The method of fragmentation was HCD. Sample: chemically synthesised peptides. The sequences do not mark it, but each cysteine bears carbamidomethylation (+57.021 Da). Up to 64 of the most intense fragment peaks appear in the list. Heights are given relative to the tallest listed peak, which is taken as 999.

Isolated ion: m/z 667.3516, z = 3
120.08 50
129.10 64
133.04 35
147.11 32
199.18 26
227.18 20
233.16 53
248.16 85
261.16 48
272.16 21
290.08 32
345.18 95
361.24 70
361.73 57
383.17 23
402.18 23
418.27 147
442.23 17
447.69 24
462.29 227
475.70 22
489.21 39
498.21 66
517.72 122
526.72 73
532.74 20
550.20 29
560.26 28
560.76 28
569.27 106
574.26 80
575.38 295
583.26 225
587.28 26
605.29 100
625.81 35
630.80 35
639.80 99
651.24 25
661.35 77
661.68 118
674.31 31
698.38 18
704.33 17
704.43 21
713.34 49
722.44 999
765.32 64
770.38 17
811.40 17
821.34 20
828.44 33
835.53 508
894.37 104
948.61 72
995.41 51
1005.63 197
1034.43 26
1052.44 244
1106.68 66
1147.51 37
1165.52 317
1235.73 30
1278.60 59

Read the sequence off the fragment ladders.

The precursor ion at m/z 667.3516 carries charge 3+, so its neutral mass is 1999.033 Da.

Take water plus a proton (19.018) as the start and read the y series from the C-terminus:
y1 147.11: +128.09 = K
y2 248.16: +101.05 = T
y3 361.24: +113.08 = L/I
y4 462.29: +101.05 = T
y5 575.38: +113.09 = L/I
y6 722.44: +147.06 = F
y7 835.53: +113.09 = L/I
y8 948.61: +113.08 = L/I
y9 1005.63: +57.02 = G
y10 1106.68: +101.05 = T
y11 1235.73: +129.05 = E
From: last y ion; to: whole peptide (MH+); difference: 764.31 = an unassigned stretch

b series, N-terminal residue first, counted from a proton (1.007):
b? 345.18: +344.17 = an unassigned stretch
b? 442.23: +97.05 = P
b? 605.29: +163.06 = Y
b? 765.32: +160.03 = C(+57.02)
b? 894.37: +129.05 = E
b? 995.41: +101.04 = T
b? 1052.44: +57.03 = G
b? 1165.52: +113.08 = L/I
b? 1278.60: +113.08 = L/I

The steps fix <gap 344.17>PYCETGLLFLTLTK, where a mass stands for residues that they leave open. Any L could be I.

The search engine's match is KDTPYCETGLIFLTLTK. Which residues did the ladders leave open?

KDT weighs 344.170, for the gap of 344.17.
Calculated mass 1999.034 Da; observed 1999.033 Da.

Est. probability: 99%
Peaks accounted for: y_1+ = 147.11; y_2+ = 248.16; y_3+ = 361.24; y_4+ = 462.29; y_5+ = 575.38; y_6+ = 722.44; y_6++ = 361.73; y_7+ = 835.53; y_7++ = 418.27; y_8+ = 948.61; y_9+ = 1005.63; y_10+ = 1106.68; y_11+ = 1235.73; y_12++ = 698.38; y_14++ = 828.44; b_3+ = 345.18; b_4+ = 442.23; b_5+ = 605.29; b_6+ = 765.32; b_6++ = 383.17; b_7+ = 894.37; b_7++ = 447.69; b_8+ = 995.41; b_8++ = 498.21; b_9+ = 1052.44; b_9++ = 526.72; b_10+ = 1165.52; b_10++ = 583.26; b_11+ = 1278.60; b_11++ = 639.80; b_12++ = 713.34; y_1-H2O+ = 129.10; y_6-H2O+ = 704.43; b_5-H2O+ = 587.28; b_8-H2O++ = 489.21; b_9-H2O+ = 1034.43; b_9-H2O++ = 517.72; b_10-H2O+ = 1147.51; b_10-H2O++ = 574.26; b_11-H2O++ = 630.80; b_12-H2O++ = 704.33; b_14-H2O++ = 811.40; prec-H2O+++ = 661.35; prec-NH3+++ = 661.68; internal-LI-CO = 199.18; internal-LI = 227.18; internal-IF-CO = 233.16; internal-IF = 261.16; internal-TGL = 272.16; internal-CE = 290.08; internal-PYCE = 550.20; internal-PYCET = 651.24; imm. F = 120.08; imm. C(cam) = 133.04